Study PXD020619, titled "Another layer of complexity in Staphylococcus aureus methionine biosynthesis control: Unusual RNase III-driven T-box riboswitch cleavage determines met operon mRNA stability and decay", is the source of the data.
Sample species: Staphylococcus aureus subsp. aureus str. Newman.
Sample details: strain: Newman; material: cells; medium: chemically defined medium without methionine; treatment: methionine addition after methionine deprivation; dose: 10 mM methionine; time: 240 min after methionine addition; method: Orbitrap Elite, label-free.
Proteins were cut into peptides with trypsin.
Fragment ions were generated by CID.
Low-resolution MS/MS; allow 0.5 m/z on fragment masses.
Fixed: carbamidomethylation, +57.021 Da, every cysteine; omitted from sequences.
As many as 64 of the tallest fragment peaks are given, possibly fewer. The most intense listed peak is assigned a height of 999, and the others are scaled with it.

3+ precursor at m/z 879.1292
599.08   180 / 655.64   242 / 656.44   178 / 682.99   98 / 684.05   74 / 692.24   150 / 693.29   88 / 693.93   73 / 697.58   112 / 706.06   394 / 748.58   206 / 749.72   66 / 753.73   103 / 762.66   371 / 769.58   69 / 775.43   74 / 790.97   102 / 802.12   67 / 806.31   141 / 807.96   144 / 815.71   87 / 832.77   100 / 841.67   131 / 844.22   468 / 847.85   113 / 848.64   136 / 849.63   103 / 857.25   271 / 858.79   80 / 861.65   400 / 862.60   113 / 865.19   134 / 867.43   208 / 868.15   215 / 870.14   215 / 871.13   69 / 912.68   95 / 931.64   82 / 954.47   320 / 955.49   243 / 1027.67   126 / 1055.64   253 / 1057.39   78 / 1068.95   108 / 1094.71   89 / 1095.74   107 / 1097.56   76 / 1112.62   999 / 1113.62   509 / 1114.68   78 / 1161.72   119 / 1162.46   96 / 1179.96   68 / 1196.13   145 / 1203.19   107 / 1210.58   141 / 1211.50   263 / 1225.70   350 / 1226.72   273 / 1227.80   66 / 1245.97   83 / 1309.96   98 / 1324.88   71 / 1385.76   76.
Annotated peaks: y7 = 769.58, y9 = 954.47, y10 = 1055.64, y11 = 1112.62, y12 = 1225.70, y13 = 1324.88, y20^2 = 1068.95, y22^2 = 1161.72, y23^2 = 1211.50, y23^3 = 807.96, b7 = 775.43, b8 = 912.68, b9 = 1027.67, b13^2 = 706.06, b14^2 = 762.66, b15^2 = 790.97, b16^2 = 841.67, b17^2 = 870.14, y9 iso1 = 955.49, y11 iso1 = 1113.62, y12 iso1 = 1226.72
Best candidate: TIVGEKFHN[Deamidated]GINVIGTGQTYTSGIK, 0.90
Mods: deamidation on N9
Precursor mass error: +0.2 ppm
Matched intensity: 48%
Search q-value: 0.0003
Source protein: Cell division protein FtsA (ftsA, P63764)
Organism: Staphylococcus aureus